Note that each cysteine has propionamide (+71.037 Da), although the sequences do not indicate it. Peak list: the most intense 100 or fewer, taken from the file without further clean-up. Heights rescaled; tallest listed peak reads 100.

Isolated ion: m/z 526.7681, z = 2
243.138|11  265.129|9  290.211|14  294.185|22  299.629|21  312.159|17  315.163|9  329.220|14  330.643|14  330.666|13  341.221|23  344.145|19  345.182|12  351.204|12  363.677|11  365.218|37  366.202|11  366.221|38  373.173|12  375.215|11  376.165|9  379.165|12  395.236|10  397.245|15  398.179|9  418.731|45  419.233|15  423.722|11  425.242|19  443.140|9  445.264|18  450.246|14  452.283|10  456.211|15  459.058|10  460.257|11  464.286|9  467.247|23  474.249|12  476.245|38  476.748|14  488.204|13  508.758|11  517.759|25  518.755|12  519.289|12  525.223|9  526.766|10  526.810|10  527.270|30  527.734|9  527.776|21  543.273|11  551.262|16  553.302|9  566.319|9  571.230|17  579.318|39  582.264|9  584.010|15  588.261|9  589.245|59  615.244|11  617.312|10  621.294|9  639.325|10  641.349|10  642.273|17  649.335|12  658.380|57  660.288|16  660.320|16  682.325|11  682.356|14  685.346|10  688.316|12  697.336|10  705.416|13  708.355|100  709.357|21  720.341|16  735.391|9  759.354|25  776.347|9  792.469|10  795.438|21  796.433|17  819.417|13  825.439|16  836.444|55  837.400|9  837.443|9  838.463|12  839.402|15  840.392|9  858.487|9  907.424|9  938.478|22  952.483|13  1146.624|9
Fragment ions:
- y2 +FK, 294.185
- y3 +A, 365.218
- y4 +V, 464.286
- y5 +D, 579.318
- y6 +E, 708.355
- y7 +K, 836.444
- y7^2+, 418.731
- y8^2+ +D, 476.245
- b3 +TDK, 345.182
- b5 +ED, 589.245
- b6 +V, 688.316
- b7 +A, 759.354
- y7-17, 819.417
- y8-18^2+, 467.247
- b4-18, 456.211
- b5-18, 571.230
- a6, 660.320
- parent-18^2+, 517.759
- parent^2+, 526.766
- int(EDV), 344.145
- int(DKE), 373.173
- y7^2+ isotope, 419.233
- y8^2+ isotope, 476.748
- y6 isotope, 709.357
- y7 isotope, 837.443
Possible identities: {"TDKEDVAFK": "confident, 99%"}
Mods: none
Calculated mass: 1051.5186 Da
Explained intensity: 39%
Bonds covered: 7 of 8
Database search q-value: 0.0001
Protein: Malate dehydrogenase, cytoplasmic (MDH1, P40925)
Neutral mass: 1051.522 Da

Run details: Sample organism: Homo sapiens. Experimental condition: material: cerebral cortex; clinical group: Alzheimer disease; extract: sarkosyl-insoluble fraction. Proteins were subjected to digestion with trypsin. MS instrument: timsTOF Pro.